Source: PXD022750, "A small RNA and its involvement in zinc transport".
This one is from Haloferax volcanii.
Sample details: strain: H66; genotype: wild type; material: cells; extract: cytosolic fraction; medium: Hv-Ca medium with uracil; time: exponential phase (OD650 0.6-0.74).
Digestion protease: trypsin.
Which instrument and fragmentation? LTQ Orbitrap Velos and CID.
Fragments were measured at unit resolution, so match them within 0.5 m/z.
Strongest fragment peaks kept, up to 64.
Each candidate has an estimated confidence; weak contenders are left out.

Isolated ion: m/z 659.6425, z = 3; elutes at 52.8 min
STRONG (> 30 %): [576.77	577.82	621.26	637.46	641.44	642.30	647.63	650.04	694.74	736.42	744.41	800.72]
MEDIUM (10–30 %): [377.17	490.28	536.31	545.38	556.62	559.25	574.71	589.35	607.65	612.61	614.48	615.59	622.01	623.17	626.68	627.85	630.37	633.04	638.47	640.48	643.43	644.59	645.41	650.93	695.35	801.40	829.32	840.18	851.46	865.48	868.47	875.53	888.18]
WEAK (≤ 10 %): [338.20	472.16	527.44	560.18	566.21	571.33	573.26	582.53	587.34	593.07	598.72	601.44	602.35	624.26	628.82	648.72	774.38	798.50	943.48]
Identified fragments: 377.17 (y3 +TTR); 490.28 (y4 +L); 589.35 (y5 +V); 736.42 (y6 +F); 865.48 (y7 +E); 574.71 (y10^2 +PDA); 829.32 (b7); 556.62 (b10^2 +PDA); 621.26 (b11^2 +E); 694.74 (b12^2 +F); 744.41 (b13^2 +V); 800.72 (b14^2 +L); 851.46 (b15^2 +T)
Top candidate: ERPDTDDPDAEFVLTTR, 0.90
Mods: none | Calculated monoisotopic mass: 1975.9123 Da | Precursor mass error: -3.4 ppm | Explained intensity: 27% | Bonds covered: 7 of 16 | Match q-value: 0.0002 | Protein: Anthranilate synthase component 1 (trpE, P33975)